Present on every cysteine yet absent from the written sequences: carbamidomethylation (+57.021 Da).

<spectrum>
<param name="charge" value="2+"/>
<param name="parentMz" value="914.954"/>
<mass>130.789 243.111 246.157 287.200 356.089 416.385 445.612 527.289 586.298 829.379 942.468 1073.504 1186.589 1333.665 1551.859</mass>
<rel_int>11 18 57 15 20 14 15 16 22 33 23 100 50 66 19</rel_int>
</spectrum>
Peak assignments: 246.157 = y2 +AR, 586.298 = y6, 829.379 = y9 +GGE, 942.468 = y10 +I, 1073.504 = y11 +M, 1186.589 = y12 +L, 1333.665 = y13 +F, 243.111 = b2 +NQ
Proposed sequence: NQGPVFLMIGGEGPADAR 0.90
PTMs: none | Formula: C79H125N23O25S | Calculated monoisotopic mass: 1827.8938 Da | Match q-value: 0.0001

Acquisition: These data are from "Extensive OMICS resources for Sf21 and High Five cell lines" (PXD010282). The study covers Spodoptera frugiperda and Trichoplusia ni. Conditions of this sample: strain: High Five; material: cells; extract: tryptic peptides, high pH reversed-phase prefractionated; method: MaxQuant Andromeda peak list, HCD FTMS. Proteins were proteolysed with trypsin. The peak lists were processed by MaxQuant, which moves fragments of known charge to their 1+ m/z.